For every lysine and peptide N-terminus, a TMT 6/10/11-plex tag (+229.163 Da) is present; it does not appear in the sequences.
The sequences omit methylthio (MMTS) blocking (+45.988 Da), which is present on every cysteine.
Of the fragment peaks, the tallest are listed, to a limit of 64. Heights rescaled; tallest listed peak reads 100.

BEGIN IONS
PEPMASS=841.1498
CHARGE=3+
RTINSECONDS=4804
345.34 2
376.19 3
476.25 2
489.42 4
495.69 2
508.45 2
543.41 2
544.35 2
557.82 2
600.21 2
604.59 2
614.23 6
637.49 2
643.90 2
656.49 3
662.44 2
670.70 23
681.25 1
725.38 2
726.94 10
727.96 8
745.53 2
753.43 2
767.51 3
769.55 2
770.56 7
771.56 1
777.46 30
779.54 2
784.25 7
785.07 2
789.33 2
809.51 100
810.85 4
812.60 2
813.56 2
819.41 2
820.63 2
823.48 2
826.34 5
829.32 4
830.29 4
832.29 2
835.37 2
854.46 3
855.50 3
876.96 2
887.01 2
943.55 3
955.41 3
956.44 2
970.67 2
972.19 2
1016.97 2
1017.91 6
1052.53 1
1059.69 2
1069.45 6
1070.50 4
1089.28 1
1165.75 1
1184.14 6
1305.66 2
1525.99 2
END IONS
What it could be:
  DLKPSNLLLNTTCDLK - 80%
  DLKPSNLLINTTCDLK - 15%
These differ only by I and L, which have the same mass.
Observed mass: 2520.428 Da
Explained peaks for the first candidate: 345.34 -> b1 | 376.19 -> y1 | 489.42 -> y2 | 670.70 -> b8 2+ | 726.94 -> b9 2+ | 753.43 -> y4 | 784.25 -> b10 2+ | 854.46 -> y5 | 955.41 -> y6 | 956.44 -> y6 iso1 | 1069.45 -> y7 | 1070.50 -> y7 iso1

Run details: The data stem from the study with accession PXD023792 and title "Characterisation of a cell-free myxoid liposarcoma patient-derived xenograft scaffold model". The sample is from Homo sapiens. The digestion used trypsin. Instrument = Orbitrap Fusion; fragmentation = CID. The fragment scans are low resolution (about ±0.5 m/z).